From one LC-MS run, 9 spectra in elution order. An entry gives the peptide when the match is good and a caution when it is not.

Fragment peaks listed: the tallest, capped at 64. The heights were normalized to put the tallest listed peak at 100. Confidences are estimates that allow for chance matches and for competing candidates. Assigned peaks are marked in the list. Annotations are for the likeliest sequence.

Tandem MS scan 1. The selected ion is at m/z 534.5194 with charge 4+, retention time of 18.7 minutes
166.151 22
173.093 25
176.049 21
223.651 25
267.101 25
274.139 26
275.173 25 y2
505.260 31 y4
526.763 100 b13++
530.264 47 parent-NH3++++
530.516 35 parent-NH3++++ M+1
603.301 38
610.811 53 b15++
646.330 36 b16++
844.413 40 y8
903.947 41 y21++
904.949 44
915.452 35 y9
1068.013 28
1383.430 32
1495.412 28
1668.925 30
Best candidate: KAEGGGGGGRPGAPAAGD(-18.01)GKTEQK
Est. probability: 0.35

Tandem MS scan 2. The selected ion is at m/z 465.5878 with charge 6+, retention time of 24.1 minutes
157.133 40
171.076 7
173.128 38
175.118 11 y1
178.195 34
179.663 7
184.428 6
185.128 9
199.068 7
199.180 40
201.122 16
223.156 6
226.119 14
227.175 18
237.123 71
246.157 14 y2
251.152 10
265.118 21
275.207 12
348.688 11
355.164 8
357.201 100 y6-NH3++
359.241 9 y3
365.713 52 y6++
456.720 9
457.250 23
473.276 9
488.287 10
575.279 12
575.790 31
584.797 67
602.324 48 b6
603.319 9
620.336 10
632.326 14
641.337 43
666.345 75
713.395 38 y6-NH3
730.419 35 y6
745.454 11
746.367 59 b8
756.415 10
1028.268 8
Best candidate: QVSSLSSGVIQEALATNMKLKQDIAR as its M+1 isotope
Est. probability: 0.35
Also possible: QVSSLSSGVIQEALATN(+0.98)MKLKQDIAR (0.15); QVSSLSSGVIQ(+0.98)EALATNMKLKQDIAR (0.05)
The extra dalton could be deamidation or an isotope peak.

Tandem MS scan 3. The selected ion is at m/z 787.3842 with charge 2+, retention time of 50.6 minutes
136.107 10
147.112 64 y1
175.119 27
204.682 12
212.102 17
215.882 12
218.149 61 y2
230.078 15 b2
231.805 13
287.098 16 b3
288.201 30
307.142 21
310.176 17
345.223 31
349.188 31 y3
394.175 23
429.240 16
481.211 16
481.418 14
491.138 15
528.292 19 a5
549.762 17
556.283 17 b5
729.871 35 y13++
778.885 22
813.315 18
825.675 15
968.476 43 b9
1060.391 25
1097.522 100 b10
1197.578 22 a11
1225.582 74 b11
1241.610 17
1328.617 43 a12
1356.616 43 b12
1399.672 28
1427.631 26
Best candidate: DNGIRPSS(+27.99)LEQMAK
Est. probability: 0.45
Also possible: DNGIRPS(+27.99)SLEQMAK (0.45)
The doubt is over which residue is modified.
From protein: Trifunctional enzyme subunit beta, mitochondrial (HADHB, P55084)

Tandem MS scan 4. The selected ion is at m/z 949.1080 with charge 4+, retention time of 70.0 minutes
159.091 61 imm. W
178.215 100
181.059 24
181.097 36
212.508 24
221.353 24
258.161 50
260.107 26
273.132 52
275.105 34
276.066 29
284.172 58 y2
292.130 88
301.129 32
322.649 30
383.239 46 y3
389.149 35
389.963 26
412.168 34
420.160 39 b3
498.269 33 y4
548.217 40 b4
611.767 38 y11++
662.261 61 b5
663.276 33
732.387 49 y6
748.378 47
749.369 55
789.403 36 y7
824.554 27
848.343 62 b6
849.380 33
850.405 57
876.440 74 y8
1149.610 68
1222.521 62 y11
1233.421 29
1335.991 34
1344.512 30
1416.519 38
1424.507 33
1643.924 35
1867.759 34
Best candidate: C(+39.99)IYQNWVC(+57.02)DGEDDC(+57.02)KDNGDEDGC(+57.02)ESGPHDVHK
Est. probability: 0.40

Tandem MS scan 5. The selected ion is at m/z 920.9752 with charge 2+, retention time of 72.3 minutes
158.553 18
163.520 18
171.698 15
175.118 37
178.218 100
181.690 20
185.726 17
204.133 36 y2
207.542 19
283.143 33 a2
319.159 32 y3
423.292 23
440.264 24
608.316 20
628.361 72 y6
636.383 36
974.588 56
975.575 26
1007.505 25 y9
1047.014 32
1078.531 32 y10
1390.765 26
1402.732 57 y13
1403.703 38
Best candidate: FYKPNLASEYPIVDGK
Est. probability: 0.90
Chemical formula: C87H129N19O25
Calculated mass: 1839.9407 Da
Error: -2.6 ppm
From protein: Hydroxymethylglutaryl-CoA synthase, mitochondrial (HMGCS2, P54868)

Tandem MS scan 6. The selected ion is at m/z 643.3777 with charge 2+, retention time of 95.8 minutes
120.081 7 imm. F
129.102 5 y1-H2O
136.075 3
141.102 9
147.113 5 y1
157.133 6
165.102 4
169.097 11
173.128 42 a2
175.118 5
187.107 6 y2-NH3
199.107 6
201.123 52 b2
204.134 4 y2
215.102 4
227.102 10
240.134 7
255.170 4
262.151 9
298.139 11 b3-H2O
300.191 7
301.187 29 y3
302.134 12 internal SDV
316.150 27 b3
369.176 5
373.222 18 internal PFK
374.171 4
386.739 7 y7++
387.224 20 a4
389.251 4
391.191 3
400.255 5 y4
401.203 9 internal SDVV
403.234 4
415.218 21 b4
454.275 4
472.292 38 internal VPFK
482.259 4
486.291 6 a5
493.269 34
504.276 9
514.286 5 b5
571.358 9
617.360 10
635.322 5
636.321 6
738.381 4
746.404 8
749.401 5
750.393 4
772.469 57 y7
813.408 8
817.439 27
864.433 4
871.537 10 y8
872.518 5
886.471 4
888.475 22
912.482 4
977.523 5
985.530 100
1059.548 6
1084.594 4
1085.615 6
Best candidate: LSDVVPFKVPGK
Est. probability: 0.99
Chemical formula: C61H100N14O16
Calculated mass: 1284.7442 Da
Error: -2.6 ppm
From protein: Trifunctional enzyme subunit beta, mitochondrial (HADHB, P55084)

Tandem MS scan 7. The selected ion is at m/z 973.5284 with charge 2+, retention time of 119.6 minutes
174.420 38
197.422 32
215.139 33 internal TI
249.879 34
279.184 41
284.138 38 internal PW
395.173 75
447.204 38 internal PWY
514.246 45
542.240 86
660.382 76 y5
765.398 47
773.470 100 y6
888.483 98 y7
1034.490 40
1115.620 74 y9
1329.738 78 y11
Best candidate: AVPWYTINLDLPPYKR
Est. probability: 0.90
Chemical formula: C94H140N22O23
Calculated mass: 1945.0462 Da
Error: -2.0 ppm
From protein: Acid ceramidase (ASAH1, Q13510)

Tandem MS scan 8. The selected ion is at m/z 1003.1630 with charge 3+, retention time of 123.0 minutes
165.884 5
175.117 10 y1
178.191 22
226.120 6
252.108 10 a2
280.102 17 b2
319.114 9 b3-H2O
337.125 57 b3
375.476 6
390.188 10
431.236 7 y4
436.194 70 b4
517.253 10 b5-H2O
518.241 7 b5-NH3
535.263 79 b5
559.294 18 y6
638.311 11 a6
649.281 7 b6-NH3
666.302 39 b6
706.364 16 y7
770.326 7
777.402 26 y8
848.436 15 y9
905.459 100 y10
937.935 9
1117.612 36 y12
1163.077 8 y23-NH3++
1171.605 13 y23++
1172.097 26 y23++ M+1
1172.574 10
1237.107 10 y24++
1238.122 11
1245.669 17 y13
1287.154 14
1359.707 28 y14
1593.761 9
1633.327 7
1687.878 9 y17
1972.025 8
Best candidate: (+27.99)-NHGVVMPDANKENTLNQLVGAAFGAAGQR
Est. probability: 0.90
Chemical formula: C127H203N41O42S
Calculated mass: 3006.4730 Da
Error: -1.9 ppm
From protein: Methylmalonate-semialdehyde/malonate-semialdehyde dehydrogenase [acylating], mitochondrial (ALDH6A1, Q02252)

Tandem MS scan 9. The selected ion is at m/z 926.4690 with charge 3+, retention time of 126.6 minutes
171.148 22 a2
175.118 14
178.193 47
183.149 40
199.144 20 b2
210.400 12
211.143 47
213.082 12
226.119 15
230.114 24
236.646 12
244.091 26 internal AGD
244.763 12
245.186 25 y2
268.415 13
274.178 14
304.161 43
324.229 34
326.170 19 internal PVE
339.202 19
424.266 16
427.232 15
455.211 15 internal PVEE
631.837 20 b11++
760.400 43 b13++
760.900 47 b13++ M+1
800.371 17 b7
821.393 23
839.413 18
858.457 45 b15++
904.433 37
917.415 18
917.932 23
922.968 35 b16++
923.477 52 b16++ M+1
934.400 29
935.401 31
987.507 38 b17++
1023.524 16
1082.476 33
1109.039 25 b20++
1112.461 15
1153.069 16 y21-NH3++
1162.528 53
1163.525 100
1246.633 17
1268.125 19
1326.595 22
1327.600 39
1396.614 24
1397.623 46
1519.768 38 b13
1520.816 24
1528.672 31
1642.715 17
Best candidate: VVEKDNDVLLHWAPVEEAGDSTQIL
Est. probability: 0.90
Chemical formula: C123H193N31O42
Calculated mass: 2776.3919 Da
Error: -2.4 ppm
From protein: TBC1 domain family member 17 (TBC1D17, Q9HA65)

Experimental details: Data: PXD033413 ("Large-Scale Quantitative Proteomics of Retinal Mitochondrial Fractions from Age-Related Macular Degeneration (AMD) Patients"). Source organism: Homo sapiens. Sample conditions: material: retinal pigment epithelium, organelle-enriched fraction; clinical group: no AMD (Minnesota Grading System stage 1). Digestion was done with trypsin. MS instrument: Orbitrap Fusion Lumos.